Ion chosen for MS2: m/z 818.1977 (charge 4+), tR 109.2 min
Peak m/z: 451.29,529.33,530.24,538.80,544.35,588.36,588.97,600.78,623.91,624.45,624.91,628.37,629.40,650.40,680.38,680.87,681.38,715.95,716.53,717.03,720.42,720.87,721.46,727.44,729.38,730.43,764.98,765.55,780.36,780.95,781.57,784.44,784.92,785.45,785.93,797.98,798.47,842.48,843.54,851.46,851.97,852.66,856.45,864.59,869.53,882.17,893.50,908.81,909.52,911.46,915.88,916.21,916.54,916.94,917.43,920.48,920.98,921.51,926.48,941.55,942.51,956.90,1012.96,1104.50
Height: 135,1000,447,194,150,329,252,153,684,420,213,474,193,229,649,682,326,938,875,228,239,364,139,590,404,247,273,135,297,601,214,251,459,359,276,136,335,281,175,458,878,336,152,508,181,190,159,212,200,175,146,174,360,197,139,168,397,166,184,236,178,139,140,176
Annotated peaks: {"529.33": "y4", "628.37": "y5", "729.38": "y6", "842.48": "y7", "941.55": "y8", "784.92": "y15++", "856.45": "y17++", "920.98": "y18++", "864.59": "b6", "851.97": "b15++", "916.21": "b16++", "530.24": "y4 M+1", "629.40": "y5 M+1", "730.43": "y6 M+1", "843.54": "y7 M+1", "942.51": "y8 M+1"}
First choice: [TMTpro]-GDQGTTLVVALAEAAEPAASTAVITVPWAR
Match confidence: 90%
Mods: a TMTpro tag on the N-terminus
Elemental formula: C139[13C]7H238N36[15N]2O46
Matched intensity: 30%
Cleavages seen: 10 of 29
Protein match: aminodeoxychorismate lyase (KY5_1331c, A0A291Q3R9)
Residues the ladder does not order: G1-T6, L7-A12, P17-A22, P27-R30

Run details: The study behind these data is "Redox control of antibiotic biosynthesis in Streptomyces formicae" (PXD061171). Species: Streptomyces formicae. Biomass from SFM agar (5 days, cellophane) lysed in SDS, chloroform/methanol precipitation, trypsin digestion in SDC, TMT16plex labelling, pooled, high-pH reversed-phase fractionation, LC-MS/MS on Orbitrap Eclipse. The digest was prepared with trypsin. Peptides were fragmented with CID and the spectra were recorded on Orbitrap Eclipse. Fragment masses are of low resolution, good to about 0.5 m/z.